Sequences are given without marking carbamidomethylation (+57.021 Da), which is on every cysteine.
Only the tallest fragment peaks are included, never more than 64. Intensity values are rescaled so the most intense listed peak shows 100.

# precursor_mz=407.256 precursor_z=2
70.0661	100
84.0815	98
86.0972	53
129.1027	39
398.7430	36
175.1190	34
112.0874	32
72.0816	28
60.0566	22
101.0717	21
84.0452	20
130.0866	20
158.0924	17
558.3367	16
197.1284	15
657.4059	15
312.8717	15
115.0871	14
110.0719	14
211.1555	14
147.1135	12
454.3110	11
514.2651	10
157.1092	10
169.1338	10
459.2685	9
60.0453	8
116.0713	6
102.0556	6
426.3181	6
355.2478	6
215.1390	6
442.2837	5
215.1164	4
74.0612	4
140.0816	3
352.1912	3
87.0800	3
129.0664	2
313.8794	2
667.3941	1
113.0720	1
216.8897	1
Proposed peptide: RVVVQGR
Probability: 0.99
Modified residues: none | Formula: C34H64N14O9 | Calculated monoisotopic mass: 812.4981 Da | Share of listed intensity explained: 35% | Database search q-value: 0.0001 | Measured neutral mass: 812.497 Da
Explained peaks: 72.0816 (imm. V), 84.0452 (imm. Q-NH3), 101.0717 (imm. Q), 112.0874 (imm. R-NH3), 157.1092 (y1-H2O), 158.0924 (y1-NH3), 175.1190 (y1), 215.1164 (y2-NH3), 355.2478 (b3), 398.7430 (precursor-NH3²⁺), 426.3181 (a4), 454.3110 (b4), 459.2685 (y4), 558.3367 (y5), 657.4059 (y6)

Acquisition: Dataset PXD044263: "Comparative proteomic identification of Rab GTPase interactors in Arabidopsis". Species: Arabidopsis thaliana. The sample: strain: Col-0; material: roots; treatment: naphthyl acetic acid; dose: 5 µM; time: 3 days after treatment (17 days growth); medium: 0.3x Murashige and Skoog, 1% sucrose, liquid; extract: anti-GFP co-immunoprecipitation of crosslinked microsomes. The protease here was trypsin. Data were collected on Q Exactive.